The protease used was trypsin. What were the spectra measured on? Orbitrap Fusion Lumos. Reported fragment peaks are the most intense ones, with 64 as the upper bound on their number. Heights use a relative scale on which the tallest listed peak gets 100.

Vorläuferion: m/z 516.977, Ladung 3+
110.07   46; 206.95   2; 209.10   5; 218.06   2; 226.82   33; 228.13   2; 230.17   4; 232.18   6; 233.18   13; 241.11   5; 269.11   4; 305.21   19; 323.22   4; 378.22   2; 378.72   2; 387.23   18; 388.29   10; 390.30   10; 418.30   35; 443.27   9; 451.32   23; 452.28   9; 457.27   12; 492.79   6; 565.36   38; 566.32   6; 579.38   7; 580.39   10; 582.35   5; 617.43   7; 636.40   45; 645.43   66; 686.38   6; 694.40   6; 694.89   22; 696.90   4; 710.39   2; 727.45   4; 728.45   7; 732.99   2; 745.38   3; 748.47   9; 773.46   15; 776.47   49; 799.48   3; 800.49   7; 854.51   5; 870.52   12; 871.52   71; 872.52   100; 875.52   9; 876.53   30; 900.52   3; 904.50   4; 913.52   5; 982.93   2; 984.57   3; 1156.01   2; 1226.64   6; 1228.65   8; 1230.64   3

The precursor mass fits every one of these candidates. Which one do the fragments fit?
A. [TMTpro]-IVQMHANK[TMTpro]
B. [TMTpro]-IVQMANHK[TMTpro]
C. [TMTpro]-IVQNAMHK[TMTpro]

Answer: A
Number of matched b and y ions: 14 for A, 8 for B and 5 for C.

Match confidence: 0.99
Marked peaks:
b3	645.43
b4	776.47
imm(H)	110.07
y3	636.40
y2	565.36
b1	418.30
y1	451.32
intact tag	305.21
y4 2+	387.23
y4	773.46
b5 2+	457.27
a1	390.30
a4	748.47
a3	617.43
b6 2+	492.79
y7 2+	566.32
internal MH-CO	241.11
internal HA	209.10
b5	913.52
internal MH	269.11
y5	904.50
b6	984.57
y4-NH3 2+	378.72
internal VQ	228.13